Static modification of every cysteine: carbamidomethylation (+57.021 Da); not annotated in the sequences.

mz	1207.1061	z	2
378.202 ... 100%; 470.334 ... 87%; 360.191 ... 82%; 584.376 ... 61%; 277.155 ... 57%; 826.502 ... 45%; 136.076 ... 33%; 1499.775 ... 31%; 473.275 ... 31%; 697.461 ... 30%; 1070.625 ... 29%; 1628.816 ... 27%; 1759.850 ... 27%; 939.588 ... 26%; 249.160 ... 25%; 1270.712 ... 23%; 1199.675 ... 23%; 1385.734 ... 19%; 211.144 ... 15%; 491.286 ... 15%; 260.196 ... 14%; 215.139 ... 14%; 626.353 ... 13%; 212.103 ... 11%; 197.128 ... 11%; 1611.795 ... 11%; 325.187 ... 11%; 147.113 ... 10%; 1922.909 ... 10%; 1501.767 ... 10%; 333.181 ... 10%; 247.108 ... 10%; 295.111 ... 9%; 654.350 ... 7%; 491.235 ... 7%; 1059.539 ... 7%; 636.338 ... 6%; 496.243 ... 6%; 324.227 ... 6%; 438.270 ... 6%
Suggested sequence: LYTLYMENDAEMIEINPLIK
How sure: secure, 99%
Modifications: none | Calculated monoisotopic mass: 2412.1957 Da | Precursor mass error: +0.8 ppm | Bond coverage: 17 of 19 | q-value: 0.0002 | Neutral mass: 2412.198 Da | Residues whose order the peaks leave open: L1-Y2, P17-L18
Fragment annotation: 136.076 imm. Y | 147.113 y1 | 197.128 int(TL-H2O) | 211.144 int(PL) | 212.103 int(NP) | 215.139 int(TL) | 249.160 a2 | 260.196 y2 | 277.155 b2 | 295.111 int(YM) | 324.227 int(PLI) | 325.187 int(INP) | 360.191 b3-H2O | 378.202 b3 | 438.270 int(INPL) | 470.334 y4 | 473.275 b4-H2O | 491.286 b4 | 584.376 y5 | 626.353 a5 | 636.338 b5-H2O | 654.350 b5 | 697.461 y6 | 826.502 y7 | 939.588 y8 | 1070.625 y9 | 1199.675 y10 | 1270.712 y11 | 1385.734 y12 | 1499.775 y13 | 1611.795 y14-NH3 | 1628.816 y14 | 1759.850 y15 | 1922.909 y16

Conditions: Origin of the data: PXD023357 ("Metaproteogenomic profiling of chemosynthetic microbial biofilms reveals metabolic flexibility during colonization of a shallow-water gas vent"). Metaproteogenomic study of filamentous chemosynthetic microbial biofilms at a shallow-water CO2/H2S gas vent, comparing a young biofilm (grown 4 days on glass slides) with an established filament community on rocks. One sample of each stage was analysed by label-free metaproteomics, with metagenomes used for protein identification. Recorded for this sample: organism: microbial mat metagenome (Epsilon- and Gammaproteobacteria); material: filamentous microbial biofilm; setting: shallow-water marine gas vent, about 3 m depth; extract: total protein, Laemmli buffer and urea, in-gel trypsin digest; method: label-free nanoLC-MS/MS, C18, Q Exactive HF, data-dependent acquisition. Protease used: trypsin.